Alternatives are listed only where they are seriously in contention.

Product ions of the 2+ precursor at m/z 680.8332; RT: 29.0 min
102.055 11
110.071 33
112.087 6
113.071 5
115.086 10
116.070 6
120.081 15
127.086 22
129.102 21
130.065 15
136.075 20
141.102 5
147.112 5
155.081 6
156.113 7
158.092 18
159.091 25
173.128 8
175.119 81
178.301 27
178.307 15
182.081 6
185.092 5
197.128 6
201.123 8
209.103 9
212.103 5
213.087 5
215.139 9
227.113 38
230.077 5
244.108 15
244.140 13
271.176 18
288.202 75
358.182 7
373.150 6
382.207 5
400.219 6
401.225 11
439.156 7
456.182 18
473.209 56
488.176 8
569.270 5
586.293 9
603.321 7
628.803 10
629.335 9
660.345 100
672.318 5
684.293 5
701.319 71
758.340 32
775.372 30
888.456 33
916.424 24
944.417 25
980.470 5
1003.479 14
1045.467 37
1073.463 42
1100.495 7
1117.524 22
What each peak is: 175.12 -> y1, 288.20 -> y2, 603.32 -> y4, 660.35 -> y5, 775.37 -> y6, 888.46 -> y7, 1003.48 -> y8, 1117.52 -> y9, 244.14 -> b2, 358.18 -> b3, 473.21 -> b4, 586.29 -> b5, 701.32 -> b6, 758.34 -> b7, 944.42 -> b8, 1073.46 -> b9, 158.09 -> y1-NH3, 271.18 -> y2-NH3, 400.22 -> y3-NH3, 1100.50 -> y9-NH3, 628.80 -> y10-NH3(2+), 227.11 -> b2-NH3, 456.18 -> b4-NH3, 569.27 -> b5-NH3, 684.29 -> b6-NH3, 916.42 -> a8, 1045.47 -> a9, 672.32 -> prec-NH3(2+), 230.08 -> int(ND), 244.11 -> int(GW), 373.15 -> int(GWE), 488.18 -> int(DGWE), 102.06 -> Imm-E, 112.09 -> Imm-R-NH3, 159.09 -> Imm-W
Suggested sequence: SRNDIDGWEIR
Match confidence: 99%
Elemental formula: C57H89N19O20; Mass error: -0.9 ppm; Intensity explained: 74%; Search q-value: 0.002; Protein's organism: Scylla paramamosain; Peptide ends: one end was not made by the enzyme; Order not fixed by the main ion series: S1-R2

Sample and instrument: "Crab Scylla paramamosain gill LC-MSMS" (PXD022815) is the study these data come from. Species: Scylla paramamosain. Protein digestion was performed with trypsin. Acquisition details: instrument Orbitrap Fusion Lumos, fragmentation HCD.